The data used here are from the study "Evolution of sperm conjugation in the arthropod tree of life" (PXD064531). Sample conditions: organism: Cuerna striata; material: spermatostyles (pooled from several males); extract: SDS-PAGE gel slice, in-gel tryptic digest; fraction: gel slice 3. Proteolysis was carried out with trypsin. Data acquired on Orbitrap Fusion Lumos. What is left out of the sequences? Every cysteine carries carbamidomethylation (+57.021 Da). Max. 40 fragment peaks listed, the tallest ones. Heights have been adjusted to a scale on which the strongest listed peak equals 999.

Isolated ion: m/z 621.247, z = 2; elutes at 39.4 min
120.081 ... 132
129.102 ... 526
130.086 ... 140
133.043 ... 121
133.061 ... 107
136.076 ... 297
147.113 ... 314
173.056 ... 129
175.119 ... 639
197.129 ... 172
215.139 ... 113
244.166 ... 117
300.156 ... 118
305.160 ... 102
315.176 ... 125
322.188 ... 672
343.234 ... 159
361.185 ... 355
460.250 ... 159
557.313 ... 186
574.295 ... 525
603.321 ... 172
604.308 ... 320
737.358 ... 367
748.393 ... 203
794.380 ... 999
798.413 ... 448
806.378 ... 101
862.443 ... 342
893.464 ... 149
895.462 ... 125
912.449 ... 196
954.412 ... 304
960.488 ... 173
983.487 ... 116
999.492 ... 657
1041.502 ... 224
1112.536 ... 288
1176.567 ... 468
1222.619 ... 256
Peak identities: 133.043 (immonium C(cam)), 136.076 (immonium Y), 173.056 (b2), 175.119 (y1), 361.185 (y3), 460.250 (y4), 574.295 (y5), 737.358 (y6), 794.380 (y7), 954.412 (y8)
Leading candidate: GDDCGYNVADR, 0.99
Molecular formula: C48H72N16O21S